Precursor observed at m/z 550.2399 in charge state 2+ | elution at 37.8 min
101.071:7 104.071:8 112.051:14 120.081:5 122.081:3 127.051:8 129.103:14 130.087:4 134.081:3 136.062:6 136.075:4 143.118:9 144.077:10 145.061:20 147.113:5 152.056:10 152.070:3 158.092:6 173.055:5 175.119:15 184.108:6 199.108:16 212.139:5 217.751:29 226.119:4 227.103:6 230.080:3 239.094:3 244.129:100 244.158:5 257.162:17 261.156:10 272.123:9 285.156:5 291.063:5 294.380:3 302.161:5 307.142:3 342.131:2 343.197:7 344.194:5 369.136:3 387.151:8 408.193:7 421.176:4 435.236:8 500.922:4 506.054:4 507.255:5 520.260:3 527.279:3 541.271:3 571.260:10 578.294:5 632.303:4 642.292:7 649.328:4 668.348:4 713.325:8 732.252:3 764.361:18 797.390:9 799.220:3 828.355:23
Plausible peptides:
#1 [+57.0215]-DVDAAYM[+15.9949]NK: 0.70
#2 D[+57.0215]VDAAYM[+15.9949]NK: 0.20
The fragments leave the site open.
Observed mass: 1098.465 Da
Peak annotations (first sequence): 244.13 a2, 828.36 y7, 145.06 a1, 764.36 y7-CH4SO, 129.10 y1-H2O, 261.16 y2, 272.12 b2, 713.33 y6, 387.15 b3, 642.29 y5, 408.19 y3, 147.11 y1, 578.29 y5-CH4SO, 344.19 y3-CH4SO, 507.26 y4-CH4SO, 173.06 b1, 130.09 y1-NH3, 649.33 y6-CH4SO, 136.08 imm. Y

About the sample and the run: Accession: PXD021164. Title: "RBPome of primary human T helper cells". Sample origin: Homo sapiens. The study maps RNA-binding proteins (the RBPome) of primary T helper cells by UV crosslinking followed by oligo-dT RNA interactome capture and orthogonal organic phase separation. This human RNA interactome capture subset compares UV-crosslinked with non-crosslinked CD4+ T cell blasts cultured under TH0 conditions from separate donors, plus one induced regulatory T cell sample. Sample details: material: CD4+ T helper cells (TH0 culture); treatment: UV crosslinking; extract: oligo-dT RNA interactome capture eluate, RNase treated. The protease used was trypsin. Instrument: Q Exactive HF (fragmentation by HCD).